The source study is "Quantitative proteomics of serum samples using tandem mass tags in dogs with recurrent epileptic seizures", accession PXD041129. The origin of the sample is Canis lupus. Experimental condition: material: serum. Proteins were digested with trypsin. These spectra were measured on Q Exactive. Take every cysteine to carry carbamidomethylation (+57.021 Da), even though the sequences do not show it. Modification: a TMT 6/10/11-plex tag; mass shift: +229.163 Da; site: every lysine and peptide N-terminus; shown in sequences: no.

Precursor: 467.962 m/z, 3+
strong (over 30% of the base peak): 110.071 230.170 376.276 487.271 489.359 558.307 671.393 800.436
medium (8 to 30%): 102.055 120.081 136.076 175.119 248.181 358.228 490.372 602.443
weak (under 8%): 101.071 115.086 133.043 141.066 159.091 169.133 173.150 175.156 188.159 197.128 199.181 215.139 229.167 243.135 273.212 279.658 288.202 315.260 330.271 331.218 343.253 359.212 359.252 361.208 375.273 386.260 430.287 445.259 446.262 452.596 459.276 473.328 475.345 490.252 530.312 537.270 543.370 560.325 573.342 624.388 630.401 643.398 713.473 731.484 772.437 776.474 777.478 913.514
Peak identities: 101.071: imm. Q | 102.055: imm. E | 215.139: LE-CO internal | 230.170: tag ion | 243.135: LE internal | 358.228: b1 | 359.252: y1-NH3 | 376.276: y1 | 459.276: a2 | 487.271: b2 | 489.359: y2 | 530.312: a3 | 558.307: b3 | 602.443: y3 | 643.398: a4 | 671.393: b4 | 713.473: y4-H2O | 731.484: y4 | 772.437: a5 | 800.436: b5 | 913.514: b6
Matches:
1) QEALELIK (very strong)
Modifications: only the fixed ones
Molecular formula: C58[13C]8H114N12[15N]2O18
Theoretical neutral mass: 1400.8645 Da
Share of listed intensity explained: 68%
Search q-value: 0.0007
Source protein: Complement C3 (C3, A0A8C0NYP3)
Taxon: Canis lupus
Residues the ladder does not order: none